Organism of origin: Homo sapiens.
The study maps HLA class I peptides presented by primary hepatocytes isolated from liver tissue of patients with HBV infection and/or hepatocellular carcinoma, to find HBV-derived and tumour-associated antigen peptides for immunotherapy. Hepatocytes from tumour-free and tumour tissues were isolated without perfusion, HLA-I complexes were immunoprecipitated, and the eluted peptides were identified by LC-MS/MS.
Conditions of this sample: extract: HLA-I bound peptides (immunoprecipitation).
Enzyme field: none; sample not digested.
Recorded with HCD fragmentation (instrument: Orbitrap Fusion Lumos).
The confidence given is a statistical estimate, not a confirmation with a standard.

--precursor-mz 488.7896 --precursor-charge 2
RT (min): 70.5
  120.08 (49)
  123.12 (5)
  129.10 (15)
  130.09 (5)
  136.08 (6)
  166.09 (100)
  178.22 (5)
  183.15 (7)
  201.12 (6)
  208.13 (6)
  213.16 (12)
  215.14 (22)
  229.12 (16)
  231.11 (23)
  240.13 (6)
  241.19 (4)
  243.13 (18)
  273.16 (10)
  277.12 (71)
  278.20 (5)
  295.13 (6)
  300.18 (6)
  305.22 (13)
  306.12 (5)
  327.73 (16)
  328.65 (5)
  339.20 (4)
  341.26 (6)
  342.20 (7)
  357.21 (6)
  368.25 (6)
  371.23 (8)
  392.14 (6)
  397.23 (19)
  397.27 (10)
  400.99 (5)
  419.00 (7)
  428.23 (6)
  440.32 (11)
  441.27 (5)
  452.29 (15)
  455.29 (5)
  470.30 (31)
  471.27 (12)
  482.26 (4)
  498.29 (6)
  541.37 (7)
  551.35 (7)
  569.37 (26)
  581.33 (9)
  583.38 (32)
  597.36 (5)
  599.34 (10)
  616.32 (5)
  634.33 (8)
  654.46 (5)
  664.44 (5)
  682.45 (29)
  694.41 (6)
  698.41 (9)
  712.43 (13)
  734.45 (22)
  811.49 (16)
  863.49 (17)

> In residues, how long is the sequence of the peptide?
Residue count: 8.

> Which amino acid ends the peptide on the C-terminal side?
The residue is phenylalanine (F).

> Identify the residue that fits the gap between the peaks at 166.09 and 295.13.
The observed gap, 129.04, agrees with the residue mass of glutamate (E), 129.04.

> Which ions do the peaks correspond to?
imm F (120.08), y1 (166.09), VE-28 internal (201.12), VL internal (213.16), a2 (215.14), VE internal (229.12), b2 (243.13), y2-18 (277.12), y2 (295.13), EKV-18 internal (339.20), KVL internal (341.26), LVE internal (342.20), EKV internal (357.21), b3 (371.23), KVLV internal (440.32), VLVE internal (441.27), b4-18 (452.29), b4 (470.30), b5 (583.38), a6 (654.46), b6-18 (664.44), b6 (682.45), y6 (734.45), b7 (811.49), y7 (863.49)

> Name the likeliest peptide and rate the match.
{"LEKVLVEF": "firm"}

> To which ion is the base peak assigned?
At m/z 166.09: y1, corresponding to the last residue (F), charge 1+.